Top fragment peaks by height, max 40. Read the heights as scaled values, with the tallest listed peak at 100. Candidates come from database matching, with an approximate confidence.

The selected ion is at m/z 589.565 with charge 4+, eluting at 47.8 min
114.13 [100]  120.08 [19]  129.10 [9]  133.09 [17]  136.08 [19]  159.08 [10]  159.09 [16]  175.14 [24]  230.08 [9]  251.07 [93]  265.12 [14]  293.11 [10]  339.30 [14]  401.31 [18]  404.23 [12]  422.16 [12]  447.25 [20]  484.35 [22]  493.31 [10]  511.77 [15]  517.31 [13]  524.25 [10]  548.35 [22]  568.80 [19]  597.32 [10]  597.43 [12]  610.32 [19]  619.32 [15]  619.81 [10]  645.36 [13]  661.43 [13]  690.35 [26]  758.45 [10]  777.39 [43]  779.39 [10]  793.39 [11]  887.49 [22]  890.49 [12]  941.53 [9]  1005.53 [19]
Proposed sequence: (+28.03)-IITHPNFNGNTLDNDIM(+15.99)LIK(+28.03)
Confidence: good, 90%
Mods: dimethylation on the N-terminus, oxidation on M17 and dimethylation on K20
Monoisotopic mass: 2354.2304 Da
Measured neutral mass: 2354.231 Da
Residues whose order the peaks leave open: I1-H4, P5-G9, N14-D15
Peaks accounted for:
| m/z | ion |
|---|---|
| 114.13 | a1 |
| 120.08 | Imm-F |
| 175.14 | y1 |
| 230.08 | int DN |
| 401.31 | y3 |
| 484.35 | y4-CH4SO |
| 493.31 | b4 |
| 511.77 | b9(2+) |
| 548.35 | y4 |
| 568.80 | b10(2+) |
| 597.43 | y5-CH4SO |
| 610.32 | b11-H2O(2+) |
| 619.32 | b11(2+) |
| 661.43 | y5 |
| 758.45 | y6-H2O |
| 890.49 | y7 |
| 941.53 | y8-CH4SO |
| 1005.53 | y8 |

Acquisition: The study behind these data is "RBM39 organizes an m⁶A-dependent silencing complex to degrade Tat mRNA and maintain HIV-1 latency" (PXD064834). The sample originates from Homo sapiens. The study looks for host proteins that bind HIV-1 Tat RNA and help maintain latency. In latently infected J-Lat 10.6 cells, a biotinylated Tat-specific RNA probe was used for pull-down and compared with a control RNA probe. Bound proteins were identified by LC-MS/MS. enzyme=trypsin. Measured on Orbitrap Fusion Lumos (HCD).